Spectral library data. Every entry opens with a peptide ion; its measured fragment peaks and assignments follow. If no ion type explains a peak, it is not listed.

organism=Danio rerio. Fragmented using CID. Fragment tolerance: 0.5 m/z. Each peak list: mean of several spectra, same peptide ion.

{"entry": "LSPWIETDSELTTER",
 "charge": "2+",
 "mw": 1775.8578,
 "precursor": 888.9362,
 "peakList": [[304.20, 108, "y2"], [405.20, 250, "y3"], [506.40, 274, "y4"], [597.40, 113, "b5"], [619.40, 169, "y5"], [726.40, 107, "b6"], [789.00, 999, "y13++"], [809.60, 118, "b7-H2O"], [835.40, 271, "y7"], [880.40, 500, "prec-H2O++"], [950.40, 116, "y8"], [1051.60, 236, "y9"], [1052.60, 196, "y9 isotope"], [1162.60, 127, "y10-H2O"], [1180.60, 428, "y10"], [1181.60, 332, "y10 isotope"], [1293.80, 208, "y11"], [1372.80, 142, "b12"]]}
Match confidence: confident

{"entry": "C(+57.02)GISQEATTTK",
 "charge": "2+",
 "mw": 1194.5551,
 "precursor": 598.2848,
 "peakList": [[218.00, 100, "b2"], [303.20, 58, "a3"], [331.20, 564, "b3"], [349.20, 110, "y3"], [400.20, 81, "b4-H2O"], [450.20, 160, "y4"], [451.20, 51, "y4 isotope"], [503.40, 60, "y5-H2O"], [521.40, 204, "y5"], [522.40, 64, "y5 isotope"], [546.20, 62, "b5"], [589.40, 533, "prec-H2O++"], [650.40, 222, "y6"], [651.40, 103, "y6 isotope"], [746.40, 62, "b7"], [761.40, 86, "y7-NH3"], [778.40, 186, "y7"], [779.40, 81, "y7 isotope"], [829.40, 52, "b8-H2O"], [830.40, 66, "b8-NH3"], [847.40, 85, "b8"], [865.40, 999, "y8"], [866.40, 463, "y8 isotope"], [978.60, 117, "y9"], [979.60, 72, "y9 isotope"]]}
Match confidence: confident

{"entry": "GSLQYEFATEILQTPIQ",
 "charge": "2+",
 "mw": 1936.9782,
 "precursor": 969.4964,
 "peakList": [[357.20, 419, "y3"], [458.40, 796, "y4"], [459.20, 308, "y4 isotope"], [586.40, 335, "y5"], [678.40, 323, "b6"], [681.40, 229, "y6-H2O"], [699.40, 599, "y6"], [700.40, 357, "y6 isotope"], [812.60, 661, "y7"], [813.60, 371, "y7 isotope"], [825.40, 233, "b7"], [896.40, 316, "b8"], [941.40, 395, "y8"], [960.40, 857, "prec-H2O++"], [997.60, 310, "b9"], [998.40, 242, "b9 isotope"], [1042.60, 310, "y9"], [1043.60, 256, "y9 isotope"], [1108.60, 278, "b10-H2O"], [1113.80, 316, "y10"], [1114.80, 235, "y10 isotope"], [1126.60, 537, "b10"], [1127.40, 293, "b10 isotope"], [1221.60, 342, "b11-H2O"], [1239.60, 684, "b11"], [1240.60, 465, "b11 isotope"], [1260.80, 369, "y11"], [1261.80, 241, "y11 isotope"], [1352.80, 331, "b12"], [1480.80, 999, "b13"], [1481.80, 758, "b13 isotope"], [1581.80, 438, "b14"], [1582.80, 486, "b14 isotope"], [1791.80, 264, "b16"], [1793.00, 269, "b16 isotope"]]}
Match confidence: confident

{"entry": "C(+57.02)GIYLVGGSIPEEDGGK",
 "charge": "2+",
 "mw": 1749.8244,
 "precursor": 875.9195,
 "peakList": [[579.20, 53, "a5"], [607.20, 61, "b5"], [678.40, 99, "a6"], [706.40, 158, "b6"], [731.20, 999, "y7"], [732.20, 378, "y7 isotope"], [763.40, 95, "b7"], [820.20, 71, "b8"], [844.40, 165, "y8"], [845.40, 87, "y8 isotope"], [866.80, 138, "prec-H2O++"], [889.40, 139, "b9-H2O"], [890.40, 73, "b9-H2O isotope"], [907.20, 48, "b9"], [931.20, 88, "y9"], [988.40, 177, "y10"], [989.60, 105, "y10 isotope"], [1002.40, 257, "b10-H2O"], [1003.60, 149, "b10-H2O isotope"], [1020.40, 100, "b10"], [1045.40, 607, "y11"], [1046.40, 330, "y11 isotope"], [1144.60, 148, "y12"], [1145.40, 106, "y12 isotope"], [1257.60, 175, "y13"], [1258.60, 56, "y13 isotope"], [1420.60, 70, "y14"]]}
Match confidence: confident